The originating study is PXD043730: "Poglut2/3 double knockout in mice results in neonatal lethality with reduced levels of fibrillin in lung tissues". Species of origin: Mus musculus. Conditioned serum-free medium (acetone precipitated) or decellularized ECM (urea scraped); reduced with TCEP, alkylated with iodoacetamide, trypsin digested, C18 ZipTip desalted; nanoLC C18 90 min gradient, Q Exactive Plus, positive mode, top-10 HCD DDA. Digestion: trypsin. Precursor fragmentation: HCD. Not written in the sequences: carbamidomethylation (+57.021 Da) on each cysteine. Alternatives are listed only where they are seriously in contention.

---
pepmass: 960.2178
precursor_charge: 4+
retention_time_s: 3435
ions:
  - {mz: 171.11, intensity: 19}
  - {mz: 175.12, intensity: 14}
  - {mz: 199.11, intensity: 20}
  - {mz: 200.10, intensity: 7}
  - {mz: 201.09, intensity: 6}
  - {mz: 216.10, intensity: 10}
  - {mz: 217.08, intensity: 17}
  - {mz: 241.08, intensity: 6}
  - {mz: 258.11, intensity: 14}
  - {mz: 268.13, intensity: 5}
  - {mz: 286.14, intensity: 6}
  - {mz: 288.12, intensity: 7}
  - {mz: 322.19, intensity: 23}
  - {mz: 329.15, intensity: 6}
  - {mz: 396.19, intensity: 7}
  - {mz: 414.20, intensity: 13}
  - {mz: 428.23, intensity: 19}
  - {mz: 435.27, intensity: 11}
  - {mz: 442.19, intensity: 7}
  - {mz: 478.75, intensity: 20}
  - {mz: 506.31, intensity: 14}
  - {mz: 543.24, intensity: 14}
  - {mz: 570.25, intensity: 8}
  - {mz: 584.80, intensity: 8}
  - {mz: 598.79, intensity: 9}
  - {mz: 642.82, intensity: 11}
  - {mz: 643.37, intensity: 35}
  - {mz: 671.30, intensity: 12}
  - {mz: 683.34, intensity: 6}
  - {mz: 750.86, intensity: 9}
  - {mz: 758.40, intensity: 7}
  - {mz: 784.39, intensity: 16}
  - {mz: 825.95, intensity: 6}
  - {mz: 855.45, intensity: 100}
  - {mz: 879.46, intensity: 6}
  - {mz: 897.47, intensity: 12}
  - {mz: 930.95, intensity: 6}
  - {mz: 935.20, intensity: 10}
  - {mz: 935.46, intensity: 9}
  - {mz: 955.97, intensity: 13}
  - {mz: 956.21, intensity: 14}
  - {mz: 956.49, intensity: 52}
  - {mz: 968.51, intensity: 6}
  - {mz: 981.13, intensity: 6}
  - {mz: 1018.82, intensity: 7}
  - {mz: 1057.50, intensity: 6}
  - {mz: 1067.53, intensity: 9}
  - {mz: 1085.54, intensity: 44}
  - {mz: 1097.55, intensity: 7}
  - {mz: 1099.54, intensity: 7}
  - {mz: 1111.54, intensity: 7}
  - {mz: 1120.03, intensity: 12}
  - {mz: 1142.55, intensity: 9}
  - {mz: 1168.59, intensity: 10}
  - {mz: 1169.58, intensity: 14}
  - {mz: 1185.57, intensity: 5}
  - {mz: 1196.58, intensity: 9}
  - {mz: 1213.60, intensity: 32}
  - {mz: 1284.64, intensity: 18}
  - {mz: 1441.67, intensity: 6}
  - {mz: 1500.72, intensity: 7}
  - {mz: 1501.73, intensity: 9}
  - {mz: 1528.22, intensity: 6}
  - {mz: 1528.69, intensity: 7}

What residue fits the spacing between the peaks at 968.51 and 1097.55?
The residue matching the gap of 129.04 is glutamate (E), residue mass 129.04.

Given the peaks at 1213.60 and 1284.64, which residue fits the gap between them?
Between the peaks lies a gap of 71.04, matching alanine (A), for which the residue mass is 71.04.

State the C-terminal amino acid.
Arginine, written R.

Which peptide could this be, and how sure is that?
TPSQEQLLAEALAAARGEDDDGVSEAQETPDHAIFR, confident, 98%

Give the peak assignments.
171.11: a2
175.12: y1
199.11: b2
200.10: int(AQ)
201.09: int(AE)
216.10: int(SQ)
217.08: int(SE)
258.11: int(QE)
268.13: b3-H2O
286.14: b3
288.12: int(SEA)
322.19: y2
329.15: int(EAQ)
396.19: b4-H2O
414.20: b4
428.23: y7 2+
435.27: y3
442.19: int(PSQE)
478.75: y8 2+
506.31: y4
543.24: b5
570.25: int(PSQEQ)
598.79: y10-NH3 2+
642.82: y11 2+
643.37: y5
671.30: b6
683.34: int(PSQEQL)
750.86: y13 2+
758.40: y6
784.39: b7
825.95: b16 2+
855.45: y7
879.46: b8-H2O
897.47: b8
956.49: y8
968.51: b9
981.13: y28 3+
1018.82: y29 3+
1067.53: y9-H2O
1085.54: y9
1097.55: b10
1120.03: b22 2+
1168.59: b11
1169.58: b23 2+
1196.58: y10-NH3
1213.60: y10
1284.64: y11
1441.67: b28 2+
1500.72: y13
1501.73: y13 13C